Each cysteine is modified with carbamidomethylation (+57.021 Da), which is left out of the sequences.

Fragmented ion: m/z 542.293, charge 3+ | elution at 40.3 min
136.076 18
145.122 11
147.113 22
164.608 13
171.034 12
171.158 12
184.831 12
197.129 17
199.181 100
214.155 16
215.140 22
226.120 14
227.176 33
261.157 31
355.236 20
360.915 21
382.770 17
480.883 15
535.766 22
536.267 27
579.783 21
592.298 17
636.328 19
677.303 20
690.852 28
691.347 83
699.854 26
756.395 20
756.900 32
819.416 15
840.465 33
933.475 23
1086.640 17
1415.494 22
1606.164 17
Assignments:
y1 147.11
y2 261.16
y5 592.30
y7 819.42
y8 933.48
y9(2+) 535.77
y12(2+) 699.85
y13(2+) 756.40
b2 227.18
b3 355.24
y12-H2O(2+) 690.85
y12-NH3(2+) 691.35
a2 199.18
y9(2+) M+1 536.27
y13(2+) M+1 756.90
Hits:
#1 LLQISHNNIETTNK: confident, 99%
Mods: none
Chemical formula: C69H117N21O24
Monoisotopic mass: 1623.8580 Da
Cleavages seen: 9 of 13
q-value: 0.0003
Organism: Plasmodium berghei
Measured neutral mass: 1623.857 Da
Residues the ladder does not order: I4-S5, N8-I9, E10-T12

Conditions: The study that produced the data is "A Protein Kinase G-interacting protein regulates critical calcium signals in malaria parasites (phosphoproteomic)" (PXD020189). Sample from Plasmodium berghei ANKA. Sample conditions: strain: ANKA. Proteolytic enzyme: trypsin. Spectra were acquired on Orbitrap Fusion Lumos.